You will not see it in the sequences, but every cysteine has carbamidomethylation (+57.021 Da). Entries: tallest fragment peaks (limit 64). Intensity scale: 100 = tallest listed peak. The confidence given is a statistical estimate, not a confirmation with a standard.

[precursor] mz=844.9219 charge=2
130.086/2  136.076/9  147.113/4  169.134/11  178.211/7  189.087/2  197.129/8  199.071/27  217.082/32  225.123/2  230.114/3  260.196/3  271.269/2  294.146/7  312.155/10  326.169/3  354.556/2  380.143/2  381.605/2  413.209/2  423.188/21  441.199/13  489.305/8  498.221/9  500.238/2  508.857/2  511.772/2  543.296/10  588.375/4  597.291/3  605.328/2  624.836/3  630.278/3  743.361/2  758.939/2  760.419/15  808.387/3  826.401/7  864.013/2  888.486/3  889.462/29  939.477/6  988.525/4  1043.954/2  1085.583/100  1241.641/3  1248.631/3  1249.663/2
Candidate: (pyro)-QLSEYPVEGDVTQIK 0.99
PTMs: cyclisation to pyroglutamate on the N-terminus
Molecular formula: C75H117N17O27
Theoretical neutral mass: 1687.8305 Da
Error: -0.7 ppm
Explained intensity: 83%
Cleavages seen: 11 of 14
Source protein: Nucleoporin Nup43 (LOC113496447, A0A7E5VT44)
Residues: 61-75
Order not fixed by the main ion series: Q1-L2, G9-D10, T12-Q13
Fragment ions:
130.086/2(y1-17)  136.076/9(imm. Y)  147.113/4(y1)  169.134/11(?)  178.211/7(?)  189.087/2(internal SE-28)  197.129/8(a2)  199.071/27(internal SE-18)  217.082/32(internal SE)  225.123/2(b2)  230.114/3(internal TQ)  260.196/3(y2)  271.269/2(?)  294.146/7(b3-18)  312.155/10(b3)  326.169/3(internal PVE)  354.556/2(?)  380.143/2(internal SEY)  381.605/2(?)  413.209/2(?)  423.188/21(b4-18)  441.199/13(b4)  489.305/8(y4)  498.221/9(internal PVEGD)  500.238/2(?)  508.857/2(?)  511.772/2(?)  543.296/10(y10^2)  588.375/4(y5)  597.291/3(internal PVEGDV)  605.328/2(?)  624.836/3(y11^2)  630.278/3(?)  743.361/2(?)  758.939/2(?)  760.419/15(y7)  808.387/3(?)  826.401/7(?)  864.013/2(?)  888.486/3(?)  889.462/29(y8)  939.477/6(?)  988.525/4(y9)  1043.954/2(?)  1085.583/100(y10)  1241.641/3(?)  1248.631/3(y11)  1249.663/2(?)

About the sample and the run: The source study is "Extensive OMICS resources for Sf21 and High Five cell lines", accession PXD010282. Organisms in this study: Spodoptera frugiperda and Trichoplusia ni. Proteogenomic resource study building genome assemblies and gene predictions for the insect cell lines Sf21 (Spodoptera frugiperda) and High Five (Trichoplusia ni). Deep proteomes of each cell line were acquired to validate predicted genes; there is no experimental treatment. Recorded for this sample: strain: High Five; material: cells; extract: tryptic peptides, high pH reversed-phase prefractionated; method: MaxQuant Andromeda peak list, HCD FTMS. Protein digestion was performed with trypsin. Processing: isotope clusters collapsed and converted to charge 1; other peaks left as measured.